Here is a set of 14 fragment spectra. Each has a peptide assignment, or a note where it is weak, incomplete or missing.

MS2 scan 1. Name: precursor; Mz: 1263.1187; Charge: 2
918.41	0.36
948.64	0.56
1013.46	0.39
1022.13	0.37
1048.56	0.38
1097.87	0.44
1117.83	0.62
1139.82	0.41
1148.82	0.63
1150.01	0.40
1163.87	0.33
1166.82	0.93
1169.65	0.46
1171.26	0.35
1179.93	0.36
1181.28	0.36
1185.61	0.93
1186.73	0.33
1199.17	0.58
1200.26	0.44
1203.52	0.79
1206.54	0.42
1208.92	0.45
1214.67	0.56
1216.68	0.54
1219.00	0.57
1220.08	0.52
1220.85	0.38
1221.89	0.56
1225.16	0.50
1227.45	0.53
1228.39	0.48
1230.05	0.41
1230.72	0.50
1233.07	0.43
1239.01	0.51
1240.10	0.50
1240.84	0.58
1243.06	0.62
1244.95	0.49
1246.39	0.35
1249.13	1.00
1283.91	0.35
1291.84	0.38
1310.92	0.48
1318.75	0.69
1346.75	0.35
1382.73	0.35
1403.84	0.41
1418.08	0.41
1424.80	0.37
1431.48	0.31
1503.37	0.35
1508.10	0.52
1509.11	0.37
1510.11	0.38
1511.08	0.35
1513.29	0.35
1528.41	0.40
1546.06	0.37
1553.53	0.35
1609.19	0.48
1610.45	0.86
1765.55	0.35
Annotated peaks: 948.64 (y(10)) | 1148.82 (y(12)) | 1508.10 (y(16)) | 1609.19 (y(17)) | 1097.87 (y(24) 2+) | 1219.00 (y(27) 2+) | 1150.01 (y(12) M+1) | 1509.11 (y(16) M+1)
Candidates, best first:
- SAGNVASGDGVTSNSASLSTDSGVAALK with an M+2 precursor [about even, 50%]
- anything else [about even, 50%]
Observed mass: 2524.223 Da (M+2 peak)

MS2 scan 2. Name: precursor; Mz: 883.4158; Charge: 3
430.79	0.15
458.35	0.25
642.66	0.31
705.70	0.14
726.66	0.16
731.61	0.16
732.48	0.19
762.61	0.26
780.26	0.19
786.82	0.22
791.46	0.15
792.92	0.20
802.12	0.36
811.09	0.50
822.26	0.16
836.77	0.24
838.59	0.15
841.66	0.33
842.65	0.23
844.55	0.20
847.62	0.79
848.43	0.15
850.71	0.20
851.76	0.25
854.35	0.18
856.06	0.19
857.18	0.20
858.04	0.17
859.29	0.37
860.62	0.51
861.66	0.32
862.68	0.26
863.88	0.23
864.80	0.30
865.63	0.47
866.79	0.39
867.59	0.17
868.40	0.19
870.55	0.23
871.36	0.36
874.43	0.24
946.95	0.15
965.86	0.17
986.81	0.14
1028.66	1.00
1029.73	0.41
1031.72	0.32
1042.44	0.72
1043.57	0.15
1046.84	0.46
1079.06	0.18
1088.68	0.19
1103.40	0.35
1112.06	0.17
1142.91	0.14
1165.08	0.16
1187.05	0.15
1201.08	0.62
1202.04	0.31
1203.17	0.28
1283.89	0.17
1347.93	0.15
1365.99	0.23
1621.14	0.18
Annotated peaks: no assignments
Candidates, best first: no peptide assigned
Observed mass: 2647.226 Da

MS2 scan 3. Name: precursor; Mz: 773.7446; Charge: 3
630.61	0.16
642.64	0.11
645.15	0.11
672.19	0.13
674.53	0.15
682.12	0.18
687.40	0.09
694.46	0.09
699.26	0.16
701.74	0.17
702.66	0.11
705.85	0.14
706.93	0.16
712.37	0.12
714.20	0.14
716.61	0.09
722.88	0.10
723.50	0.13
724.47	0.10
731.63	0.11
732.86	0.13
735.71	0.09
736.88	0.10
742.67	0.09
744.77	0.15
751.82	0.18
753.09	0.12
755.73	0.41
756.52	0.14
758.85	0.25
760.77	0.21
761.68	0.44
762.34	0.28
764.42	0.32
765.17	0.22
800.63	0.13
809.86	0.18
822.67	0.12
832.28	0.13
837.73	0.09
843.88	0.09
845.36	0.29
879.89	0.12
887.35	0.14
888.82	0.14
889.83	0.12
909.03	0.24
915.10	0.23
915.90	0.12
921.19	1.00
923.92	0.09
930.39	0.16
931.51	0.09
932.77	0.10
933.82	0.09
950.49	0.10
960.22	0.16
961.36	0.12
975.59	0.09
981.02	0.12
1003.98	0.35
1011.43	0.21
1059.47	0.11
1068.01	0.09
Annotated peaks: 1003.98 (y(19) 2+) | 923.92 (b(18) 2+) | 921.19 (y(18)-H2O 2+) | 800.63 (y(8) or b(15)-H2O 2+)
Candidates, best first:
- ALQFSSTDPSHLSFVASAAILR with an M+1 precursor [less likely, 35%]
- anything else [more likely than not, 65%]
Observed mass: 2318.212 Da (M+1 peak)

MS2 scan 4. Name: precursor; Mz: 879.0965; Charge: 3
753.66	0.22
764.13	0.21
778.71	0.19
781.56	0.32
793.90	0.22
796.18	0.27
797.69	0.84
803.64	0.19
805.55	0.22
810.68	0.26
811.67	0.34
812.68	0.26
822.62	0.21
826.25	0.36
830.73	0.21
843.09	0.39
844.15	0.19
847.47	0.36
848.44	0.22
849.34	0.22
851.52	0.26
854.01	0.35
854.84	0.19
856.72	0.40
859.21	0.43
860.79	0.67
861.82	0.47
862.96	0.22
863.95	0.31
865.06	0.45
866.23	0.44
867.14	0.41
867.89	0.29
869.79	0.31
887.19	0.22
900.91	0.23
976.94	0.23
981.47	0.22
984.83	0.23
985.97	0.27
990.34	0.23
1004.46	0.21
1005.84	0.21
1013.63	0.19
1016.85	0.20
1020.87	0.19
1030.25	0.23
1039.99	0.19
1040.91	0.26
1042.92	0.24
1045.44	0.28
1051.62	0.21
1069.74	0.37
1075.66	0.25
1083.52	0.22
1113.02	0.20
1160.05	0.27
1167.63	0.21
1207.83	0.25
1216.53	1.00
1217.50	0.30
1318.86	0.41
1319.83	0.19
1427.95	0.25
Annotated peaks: no assignments
Candidates, best first: no peptide assigned
Observed mass: 2634.268 Da

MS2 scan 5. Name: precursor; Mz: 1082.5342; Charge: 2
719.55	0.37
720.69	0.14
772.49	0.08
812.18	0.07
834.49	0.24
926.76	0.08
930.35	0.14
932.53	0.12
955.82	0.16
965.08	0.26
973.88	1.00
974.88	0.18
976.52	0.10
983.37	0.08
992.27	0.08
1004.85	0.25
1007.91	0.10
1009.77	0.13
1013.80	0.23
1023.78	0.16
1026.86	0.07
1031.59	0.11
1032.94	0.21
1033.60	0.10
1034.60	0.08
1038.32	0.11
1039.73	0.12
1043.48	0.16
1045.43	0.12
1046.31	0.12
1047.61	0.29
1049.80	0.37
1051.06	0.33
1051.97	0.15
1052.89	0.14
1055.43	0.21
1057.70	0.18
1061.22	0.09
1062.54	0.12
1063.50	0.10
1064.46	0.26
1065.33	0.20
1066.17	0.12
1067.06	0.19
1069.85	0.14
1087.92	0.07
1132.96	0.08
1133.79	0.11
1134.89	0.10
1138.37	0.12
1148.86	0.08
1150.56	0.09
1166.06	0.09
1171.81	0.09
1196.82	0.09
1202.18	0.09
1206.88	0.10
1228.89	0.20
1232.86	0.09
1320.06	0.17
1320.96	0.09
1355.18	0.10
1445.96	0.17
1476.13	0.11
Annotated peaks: 719.55 (y(6)) | 834.49 (y(7)) | 1004.85 (y(9)) | 1133.79 (y(10)) | 1232.86 (y(11)) | 1320.06 (y(12)) | 1476.13 (y(14)) | 973.88 (y(19) 2+) | 932.53 (b(10)) | 1031.59 (b(11)) | 1445.96 (b(15)) | 1013.80 (b(11)-H2O) | 1132.96 (a(12)) | 720.69 (y(6) M+1) | 1320.96 (y(12) M+1)
Candidates, best first:
- AM[Oxidation]PQSGTGVSVEAVDPVFQTK [more likely than not, 75%]
- anything else [less likely, 25%]
Observed mass: 2163.054 Da

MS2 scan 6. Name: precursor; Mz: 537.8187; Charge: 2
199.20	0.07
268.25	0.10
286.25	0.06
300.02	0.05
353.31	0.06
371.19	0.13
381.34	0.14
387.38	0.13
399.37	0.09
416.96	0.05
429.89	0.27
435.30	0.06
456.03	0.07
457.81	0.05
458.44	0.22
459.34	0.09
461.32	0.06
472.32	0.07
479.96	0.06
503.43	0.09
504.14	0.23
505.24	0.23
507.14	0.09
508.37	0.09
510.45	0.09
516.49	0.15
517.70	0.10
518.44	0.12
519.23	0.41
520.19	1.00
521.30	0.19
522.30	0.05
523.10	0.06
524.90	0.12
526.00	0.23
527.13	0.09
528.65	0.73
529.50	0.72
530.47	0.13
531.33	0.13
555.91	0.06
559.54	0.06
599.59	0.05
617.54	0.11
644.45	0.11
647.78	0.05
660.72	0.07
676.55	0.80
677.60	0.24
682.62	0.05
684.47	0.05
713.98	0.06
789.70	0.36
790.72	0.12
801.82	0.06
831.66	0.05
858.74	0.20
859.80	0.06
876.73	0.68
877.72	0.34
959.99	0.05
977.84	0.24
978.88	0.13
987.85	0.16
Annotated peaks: 387.38 (y(3)) | 458.44 (y(4)) | 529.50 (y(5)) | 676.55 (y(6)) | 789.70 (y(7)) | 876.73 (y(8)) | 977.84 (y(9)) | 199.20 (b(2)) | 286.25 (b(3)) | 399.37 (b(4)) | 617.54 (b(6)) | 268.25 (b(3)-H2O) | 381.34 (b(4)-H2O) | 599.59 (b(6)-H2O) | 518.44 (a(5)) | 528.65 (parent-H2O 2+) | 459.34 (y(4) M+1) | 530.47 (y(5) M+1) | 677.60 (y(6) M+1) | 790.72 (y(7) M+1) | 877.72 (y(8) M+1) | 978.88 (y(9) M+1)
Candidates, best first:
- PTSLFAALVR [almost certain, 99%]
Formula: C50H83N13O13 | Monoisotopic mass: 1073.6233 Da | Backbone bonds with an ion: 7 of 9 | Observed mass: 1073.623 Da

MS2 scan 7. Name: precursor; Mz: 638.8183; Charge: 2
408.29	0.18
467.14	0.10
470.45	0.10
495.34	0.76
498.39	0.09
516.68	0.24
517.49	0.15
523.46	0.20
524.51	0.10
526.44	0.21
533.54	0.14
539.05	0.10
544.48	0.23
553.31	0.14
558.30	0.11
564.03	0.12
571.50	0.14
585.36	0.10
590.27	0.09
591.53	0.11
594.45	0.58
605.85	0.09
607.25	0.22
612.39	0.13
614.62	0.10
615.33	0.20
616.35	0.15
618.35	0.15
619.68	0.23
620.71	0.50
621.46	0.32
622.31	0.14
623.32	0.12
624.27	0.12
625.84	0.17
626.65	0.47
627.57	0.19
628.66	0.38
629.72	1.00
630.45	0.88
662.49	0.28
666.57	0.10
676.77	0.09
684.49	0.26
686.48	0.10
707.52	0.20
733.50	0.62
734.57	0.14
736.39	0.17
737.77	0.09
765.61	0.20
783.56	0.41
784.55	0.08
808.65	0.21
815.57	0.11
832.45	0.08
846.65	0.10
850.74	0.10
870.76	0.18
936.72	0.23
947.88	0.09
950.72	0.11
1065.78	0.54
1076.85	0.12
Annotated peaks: 591.53 (y(5)) | 662.49 (y(6)) | 733.50 (y(7)) | 846.65 (y(8)) | 1076.85 (y(10)) | 539.05 (y(10) 2+) | 544.48 (b(5)) | 615.33 (b(6)) | 686.48 (b(7)) | 815.57 (b(8)) | 526.44 (b(5)-H2O) | 629.72 (parent-H2O 2+) | 734.57 (y(7) M+1)
Candidates, best first:
- AEETLAAETVDK [almost certain, 99%]
Formula: C53H89N13O23 | Monoisotopic mass: 1275.6194 Da | Backbone bonds with an ion: 6 of 11 | Observed mass: 1275.622 Da

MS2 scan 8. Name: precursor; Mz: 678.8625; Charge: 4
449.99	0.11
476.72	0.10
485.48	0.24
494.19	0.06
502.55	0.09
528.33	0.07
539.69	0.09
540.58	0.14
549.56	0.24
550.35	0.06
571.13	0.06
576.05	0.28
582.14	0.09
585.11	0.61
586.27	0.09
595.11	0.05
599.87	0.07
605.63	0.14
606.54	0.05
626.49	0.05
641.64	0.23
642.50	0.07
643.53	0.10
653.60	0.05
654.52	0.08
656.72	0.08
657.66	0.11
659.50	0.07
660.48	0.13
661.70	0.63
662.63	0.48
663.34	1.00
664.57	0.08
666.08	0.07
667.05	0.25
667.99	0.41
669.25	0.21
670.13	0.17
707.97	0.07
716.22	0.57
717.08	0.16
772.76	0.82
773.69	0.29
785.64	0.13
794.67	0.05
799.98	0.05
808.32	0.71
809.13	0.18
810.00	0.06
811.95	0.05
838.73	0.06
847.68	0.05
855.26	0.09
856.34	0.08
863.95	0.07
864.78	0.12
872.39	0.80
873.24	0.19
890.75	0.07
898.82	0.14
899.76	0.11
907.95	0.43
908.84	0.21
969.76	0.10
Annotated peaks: 716.22 (y(12) 2+) | 772.76 (y(13) 2+) | 808.32 (y(14) 2+) | 872.39 (y(15) 2+) | 907.95 (y(16) 2+) | 605.63 (y(16) 3+) | 528.33 (b(4)) | 449.99 (b(7) 2+) | 485.48 (b(8) 2+) | 549.56 (b(9) 2+) | 585.11 (b(10) 2+) | 641.64 (b(11) 2+) | 855.26 (b(15) 2+) | 667.99 (b(12)-H2O 2+)
Candidates, best first:
- ERIEQELAQALANLEEQKQETLK with an M+1 precursor [about even, 60%]
- ERIEQELAQALAN[Deamidated]LEEQKQETLK [less likely, 10%]
- anything else [less likely, 30%]
Observed mass: 2711.421 Da (M+1 peak)

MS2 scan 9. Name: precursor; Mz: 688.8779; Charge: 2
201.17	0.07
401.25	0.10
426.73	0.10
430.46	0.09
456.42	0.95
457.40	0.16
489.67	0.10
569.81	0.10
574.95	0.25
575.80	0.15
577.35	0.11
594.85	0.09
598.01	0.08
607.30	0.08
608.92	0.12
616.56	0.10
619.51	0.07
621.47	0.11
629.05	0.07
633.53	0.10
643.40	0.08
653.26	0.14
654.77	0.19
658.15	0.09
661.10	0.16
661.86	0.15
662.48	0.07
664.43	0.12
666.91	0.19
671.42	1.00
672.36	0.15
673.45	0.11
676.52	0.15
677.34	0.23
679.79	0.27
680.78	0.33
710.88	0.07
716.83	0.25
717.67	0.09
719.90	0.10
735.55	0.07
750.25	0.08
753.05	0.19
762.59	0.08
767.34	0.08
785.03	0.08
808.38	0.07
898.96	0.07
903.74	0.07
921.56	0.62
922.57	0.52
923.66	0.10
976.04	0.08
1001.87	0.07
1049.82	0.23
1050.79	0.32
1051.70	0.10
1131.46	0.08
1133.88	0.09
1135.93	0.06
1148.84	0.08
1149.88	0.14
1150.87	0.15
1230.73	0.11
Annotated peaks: 456.42 (y(4)) | 1049.82 (y(8)) | 1148.84 (y(9)) | 574.95 (y(9) 2+) | 808.38 (b(6)) | 921.56 (b(7)) | 1230.73 (b(10)) | 643.40 (b(5)-H2O) | 903.74 (b(7)-H2O) | 201.17 (a(2)) | 679.79 (parent-H2O 2+) | 680.78 (parent-NH3 2+) | 457.40 (y(4) M+1)
Candidates, best first:
- DLVDW[Dioxidation]FIPLVK [highly likely, 90%]
Formula: C67H101N13O18 | Monoisotopic mass: 1375.7388 Da | Backbone bonds with an ion: 5 of 10 | Observed mass: 1375.741 Da

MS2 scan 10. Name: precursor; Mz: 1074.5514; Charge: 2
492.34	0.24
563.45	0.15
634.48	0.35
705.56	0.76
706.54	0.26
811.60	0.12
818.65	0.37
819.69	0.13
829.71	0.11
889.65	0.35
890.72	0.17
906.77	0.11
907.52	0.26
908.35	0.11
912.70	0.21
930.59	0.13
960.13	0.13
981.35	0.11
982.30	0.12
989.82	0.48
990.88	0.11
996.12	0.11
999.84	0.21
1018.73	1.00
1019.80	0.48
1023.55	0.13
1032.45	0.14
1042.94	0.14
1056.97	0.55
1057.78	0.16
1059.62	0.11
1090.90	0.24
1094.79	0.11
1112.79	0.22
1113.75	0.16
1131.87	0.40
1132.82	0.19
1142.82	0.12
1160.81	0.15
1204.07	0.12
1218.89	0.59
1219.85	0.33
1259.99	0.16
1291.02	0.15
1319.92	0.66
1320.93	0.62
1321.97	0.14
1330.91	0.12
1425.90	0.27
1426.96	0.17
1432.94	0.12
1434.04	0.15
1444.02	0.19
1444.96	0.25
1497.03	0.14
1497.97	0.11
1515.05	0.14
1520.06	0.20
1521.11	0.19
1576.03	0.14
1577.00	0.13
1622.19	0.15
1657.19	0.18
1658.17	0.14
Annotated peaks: 492.34 (y(4)) | 563.45 (y(5)) | 634.48 (y(6)) | 705.56 (y(7)) | 818.65 (y(8)) | 889.65 (y(9)) | 1018.73 (y(10)) | 1131.87 (y(11)) | 1218.89 (y(12)) | 1319.92 (y(13)) | 1432.94 (y(14)) | 1520.06 (y(15)) | 989.82 (y(19) 2+) | 829.71 (b(8)) | 930.59 (b(9)) | 1259.99 (b(12)) | 1330.91 (b(13)) | 1444.02 (b(14)) | 1515.05 (b(15)) | 1657.19 (b(17)) | 811.60 (b(8)-H2O) | 912.70 (b(9)-H2O) | 999.84 (b(10)-H2O) | 1112.79 (b(11)-H2O) | 1425.90 (b(14)-H2O) | 1497.03 (b(15)-H2O) | 706.54 (y(7) M+1) | 819.69 (y(8) M+1) | 890.72 (y(9) M+1) | 1019.80 (y(10) M+1) | 1113.75 (b(11)-H2O M+1) | 1132.82 (y(11) M+1) | 1219.85 (y(12) M+1) | 1320.93 (y(13) M+1) | 1426.96 (b(14)-H2O M+1) | 1497.97 (b(15)-H2O M+1) | 1521.11 (y(15) M+1) | 1658.17 (b(17) M+1)
Candidates, best first:
- VAELSESLTSIEAIAAASEEK [almost certain, 99%]
Formula: C91H154N22O37 | Monoisotopic mass: 2147.0845 Da | Backbone bonds with an ion: 13 of 20 | Observed mass: 2147.088 Da

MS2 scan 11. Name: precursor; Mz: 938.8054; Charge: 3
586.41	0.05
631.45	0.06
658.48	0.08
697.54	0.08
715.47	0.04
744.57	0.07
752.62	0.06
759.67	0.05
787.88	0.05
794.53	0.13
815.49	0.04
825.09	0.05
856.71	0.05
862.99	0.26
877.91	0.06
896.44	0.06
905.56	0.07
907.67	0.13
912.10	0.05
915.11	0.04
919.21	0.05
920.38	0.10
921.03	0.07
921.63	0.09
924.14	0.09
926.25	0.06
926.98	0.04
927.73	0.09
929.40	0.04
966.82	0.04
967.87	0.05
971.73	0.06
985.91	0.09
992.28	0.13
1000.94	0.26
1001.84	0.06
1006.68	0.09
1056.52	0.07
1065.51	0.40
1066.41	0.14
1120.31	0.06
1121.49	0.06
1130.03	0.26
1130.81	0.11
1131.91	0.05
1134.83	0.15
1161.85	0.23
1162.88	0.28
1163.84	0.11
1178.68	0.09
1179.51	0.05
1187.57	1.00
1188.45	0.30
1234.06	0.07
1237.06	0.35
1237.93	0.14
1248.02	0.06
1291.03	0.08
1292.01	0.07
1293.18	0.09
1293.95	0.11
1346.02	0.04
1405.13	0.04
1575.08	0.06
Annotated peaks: 658.48 (y(6)) | 896.44 (y(8)) | 1000.94 (y(18) 2+) | 1065.51 (y(19) 2+) | 1130.03 (y(20) 2+) | 1187.57 (y(21) 2+) | 1237.06 (y(22) 2+) | 1293.18 (y(23) 2+) | 924.14 (b(16) 2+) | 927.73 (y(17)-H2O 2+) | 915.11 (b(16)-H2O 2+)
Candidates, best first:
- VELVDEEQPFAVIVDYAHTPDALSR with an M+1 precursor [more likely than not, 70%]
- VELVDEEQ[Deamidated]PFAVIVDYAHTPDALSR [less likely, 10%]
- anything else [less likely, 20%]
Observed mass: 2813.394 Da (M+1 peak)

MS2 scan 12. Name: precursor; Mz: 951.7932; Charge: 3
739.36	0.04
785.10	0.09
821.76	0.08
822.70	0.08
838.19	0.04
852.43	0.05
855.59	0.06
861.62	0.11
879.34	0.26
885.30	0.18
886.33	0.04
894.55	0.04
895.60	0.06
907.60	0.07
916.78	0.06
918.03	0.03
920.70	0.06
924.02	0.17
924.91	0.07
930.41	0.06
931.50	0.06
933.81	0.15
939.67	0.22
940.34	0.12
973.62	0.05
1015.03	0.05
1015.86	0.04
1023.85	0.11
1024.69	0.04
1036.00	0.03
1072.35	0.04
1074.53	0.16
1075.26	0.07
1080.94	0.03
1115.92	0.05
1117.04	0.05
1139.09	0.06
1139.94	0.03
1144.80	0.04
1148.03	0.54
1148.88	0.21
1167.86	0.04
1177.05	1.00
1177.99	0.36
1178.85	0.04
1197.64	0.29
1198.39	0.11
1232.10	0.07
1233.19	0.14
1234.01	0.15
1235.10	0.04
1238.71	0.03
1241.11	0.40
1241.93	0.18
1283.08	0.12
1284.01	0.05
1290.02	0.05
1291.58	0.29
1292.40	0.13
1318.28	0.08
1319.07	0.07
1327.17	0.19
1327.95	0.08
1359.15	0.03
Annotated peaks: no assignments
Candidates, best first: unassigned
Observed mass: 2852.358 Da

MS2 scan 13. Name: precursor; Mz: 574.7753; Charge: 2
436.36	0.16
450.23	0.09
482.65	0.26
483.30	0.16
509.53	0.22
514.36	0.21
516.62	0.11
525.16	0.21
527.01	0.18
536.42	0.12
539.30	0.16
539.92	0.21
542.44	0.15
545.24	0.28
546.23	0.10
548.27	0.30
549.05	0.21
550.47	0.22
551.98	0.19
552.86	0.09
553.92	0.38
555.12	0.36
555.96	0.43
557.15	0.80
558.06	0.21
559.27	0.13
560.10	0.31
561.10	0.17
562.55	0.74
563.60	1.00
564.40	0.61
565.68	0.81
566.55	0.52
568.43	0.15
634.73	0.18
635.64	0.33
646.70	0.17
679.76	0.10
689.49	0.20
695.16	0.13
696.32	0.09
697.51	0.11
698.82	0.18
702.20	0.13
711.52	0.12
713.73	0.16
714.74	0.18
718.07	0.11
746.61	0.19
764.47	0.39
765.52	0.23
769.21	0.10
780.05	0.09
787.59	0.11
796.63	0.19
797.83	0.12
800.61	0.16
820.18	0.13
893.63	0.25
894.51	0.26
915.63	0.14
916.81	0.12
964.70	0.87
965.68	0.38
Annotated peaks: 436.36 (y(4)) | 635.64 (y(6)) | 764.47 (y(7)) | 893.63 (y(8)) | 964.70 (y(9)) | 514.36 (b(5)) | 800.61 (b(8)) | 915.63 (b(9)) | 565.68 (parent-H2O 2+) | 765.52 (y(7) M+1) | 965.68 (y(9) M+1)
Candidates, best first:
- AIAEEAQSDSK [almost certain, 99%]
Formula: C46H77N13O21 | Monoisotopic mass: 1147.5357 Da | Backbone bonds with an ion: 7 of 10 | Observed mass: 1147.536 Da

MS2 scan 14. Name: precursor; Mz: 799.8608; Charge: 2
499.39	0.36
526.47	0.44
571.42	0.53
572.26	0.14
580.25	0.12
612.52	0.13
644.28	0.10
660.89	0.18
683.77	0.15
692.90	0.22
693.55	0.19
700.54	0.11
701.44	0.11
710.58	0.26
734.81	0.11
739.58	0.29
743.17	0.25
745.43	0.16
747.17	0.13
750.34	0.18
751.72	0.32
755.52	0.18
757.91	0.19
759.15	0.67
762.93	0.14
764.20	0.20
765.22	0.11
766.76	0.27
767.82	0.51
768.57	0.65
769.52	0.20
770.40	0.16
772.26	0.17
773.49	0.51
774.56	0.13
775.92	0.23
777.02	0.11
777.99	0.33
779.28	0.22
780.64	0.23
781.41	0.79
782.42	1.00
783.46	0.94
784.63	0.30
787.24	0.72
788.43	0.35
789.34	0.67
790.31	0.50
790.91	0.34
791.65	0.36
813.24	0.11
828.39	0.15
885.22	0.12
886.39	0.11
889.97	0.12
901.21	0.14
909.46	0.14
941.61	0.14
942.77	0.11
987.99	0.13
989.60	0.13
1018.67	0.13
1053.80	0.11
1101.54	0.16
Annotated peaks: 499.39 (y(5)) | 612.52 (y(6)) | 759.15 (y(7)) | 692.90 (y(12) 2+) | 790.91 (parent-H2O 2+)
Candidates, best first:
- LTSDEM[Dioxidation]MM[Oxidation]LPTGPK [less likely, 25%]
- LTSDEMM[Dioxidation]M[Oxidation]LPTGPK [less likely, 10%]
- LTSDEM[Dioxidation]M[Oxidation]MLPTGPK [less likely, 5%]
- anything else [about even, 60%]
Observed mass: 1597.707 Da

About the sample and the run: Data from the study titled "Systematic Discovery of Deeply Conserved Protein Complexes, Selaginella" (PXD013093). Sample organism: Selaginella moellendorffii. Proteins were proteolysed with trypsin. Recorded on Orbitrap Fusion Lumos. Expect fragment mass errors of up to 0.5 m/z.